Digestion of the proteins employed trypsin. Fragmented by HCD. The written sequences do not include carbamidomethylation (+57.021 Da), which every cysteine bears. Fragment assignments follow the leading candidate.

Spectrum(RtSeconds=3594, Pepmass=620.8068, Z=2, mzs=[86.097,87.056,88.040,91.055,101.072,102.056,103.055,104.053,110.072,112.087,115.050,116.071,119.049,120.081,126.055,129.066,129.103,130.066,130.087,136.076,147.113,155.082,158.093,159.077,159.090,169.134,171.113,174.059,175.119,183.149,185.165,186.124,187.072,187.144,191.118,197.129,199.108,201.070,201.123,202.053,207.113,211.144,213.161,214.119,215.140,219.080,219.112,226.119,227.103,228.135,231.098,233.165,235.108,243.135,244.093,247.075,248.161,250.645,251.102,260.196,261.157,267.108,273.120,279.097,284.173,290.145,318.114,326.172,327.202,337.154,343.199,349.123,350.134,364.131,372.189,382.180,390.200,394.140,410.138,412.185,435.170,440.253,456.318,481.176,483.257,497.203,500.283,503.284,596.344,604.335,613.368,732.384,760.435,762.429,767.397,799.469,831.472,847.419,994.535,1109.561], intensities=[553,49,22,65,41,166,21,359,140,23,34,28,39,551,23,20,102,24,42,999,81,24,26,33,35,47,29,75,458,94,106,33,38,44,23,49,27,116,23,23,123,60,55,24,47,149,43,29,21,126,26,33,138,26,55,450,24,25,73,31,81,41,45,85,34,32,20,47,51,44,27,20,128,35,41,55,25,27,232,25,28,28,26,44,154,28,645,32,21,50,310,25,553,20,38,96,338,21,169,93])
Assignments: y(1) +R 175.119 | y(2) +D 290.145 | y(4) +PI 500.283 | y(5) +L 613.368 | y(6) +F 760.435 | y(7) +A 831.472 | y(8) +Y 994.535 | y(9) +D 1109.561 | b(2) +MD 247.075 | b(3) +Y 410.138 | b(4) +A 481.176 | y(1)-17 158.093 | y(2)-17 273.120 | y(4)-17 483.257 | y(5)-17 596.344 | a(2) 219.080 | int LP-28 183.149 | int AF-28 191.118 | int YA-28 207.113 | int LP 211.144 | int AF 219.112 | int YA 235.108 | int DY-28 251.102 | int DY 279.097 | int PID 326.172 | int DYA 350.134 | int DYAF 497.203 | immonium L/I 86.097 | immonium D 88.040 | immonium M 104.053 | immonium R-17 112.087 | immonium F 120.081 | immonium Y 136.076
Best match: MDYAFLPIDR, probability 0.99
Mods: none
Molecular formula: C57H85N13O16S
Error: +2.6 ppm
Matched intensity: 70%
Neutral mass: 1239.599 Da
Cleavage: one end was not made by the enzyme
Residues whose order the peaks leave open: P7-I8